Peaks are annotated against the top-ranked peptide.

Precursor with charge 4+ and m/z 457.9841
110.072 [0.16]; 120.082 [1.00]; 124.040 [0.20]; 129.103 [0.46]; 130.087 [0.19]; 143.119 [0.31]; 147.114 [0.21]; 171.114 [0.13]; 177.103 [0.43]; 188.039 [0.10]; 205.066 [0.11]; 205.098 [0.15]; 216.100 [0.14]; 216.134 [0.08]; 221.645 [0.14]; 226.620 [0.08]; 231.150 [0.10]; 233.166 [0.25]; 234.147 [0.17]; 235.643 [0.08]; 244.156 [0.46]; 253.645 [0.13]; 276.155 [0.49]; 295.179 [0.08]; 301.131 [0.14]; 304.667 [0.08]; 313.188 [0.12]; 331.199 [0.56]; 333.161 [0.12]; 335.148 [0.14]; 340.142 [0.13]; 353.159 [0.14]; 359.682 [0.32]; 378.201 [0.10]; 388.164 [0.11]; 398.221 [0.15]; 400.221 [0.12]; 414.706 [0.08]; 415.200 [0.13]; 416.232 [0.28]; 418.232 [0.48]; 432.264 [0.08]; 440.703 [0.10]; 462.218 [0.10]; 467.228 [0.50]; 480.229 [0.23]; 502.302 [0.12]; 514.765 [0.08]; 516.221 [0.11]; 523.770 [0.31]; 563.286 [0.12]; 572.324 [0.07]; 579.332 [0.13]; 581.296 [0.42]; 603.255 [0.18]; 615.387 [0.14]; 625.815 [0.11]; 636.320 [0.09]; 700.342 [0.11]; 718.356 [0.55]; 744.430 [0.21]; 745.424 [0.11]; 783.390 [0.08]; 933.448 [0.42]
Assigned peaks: {"immonium H": 110.07, "immonium F": 120.08, "y1-H2O": 129.10, "y1-NH3": 130.09, "y1": 147.11, "int. GF-CO": 177.10, "b2": 205.07, "int. GF": 205.10, "int. SQ": 216.10, "y2-H2O": 216.13, "y2": 234.15, "int. HY": 301.13, "y3-H2O": 313.19, "y3": 331.20, "b3": 333.16, "int. SQH-H2O": 335.15, "int. SQH": 353.16, "y6++": 359.68, "int. HYS": 388.16, "y4-H2O": 400.22, "y7-H2O++": 414.71, "y7-NH3++": 415.20, "b4-CH4SO": 416.23, "y4": 418.23, "int. KFVG": 432.26, "b4-H2O": 462.22, "y8++": 467.23, "b4": 480.23, "y9-H2O++": 514.77, "int. SQHY": 516.22, "y9++": 523.77, "y5-H2O": 563.29, "b6-CH4SO": 572.32, "y5": 581.30, "y11++": 625.82, "b6": 636.32, "y6-H2O": 700.34, "y6": 718.36, "b7": 783.39, "y8": 933.45}
Peptide call: GM(+15.99)KFVGFISQHYSPSK
Conf.: 0.99
Elemental formula: C84H125N21O23S | Theoretical neutral mass: 1827.8978 Da | Share of listed intensity explained: 70% | Protein's organism: Homo sapiens | Observed mass: 1827.907 Da

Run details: Taxonomy: Homo sapiens. The digest was prepared with trypsin. The experiment used HCD for fragmentation.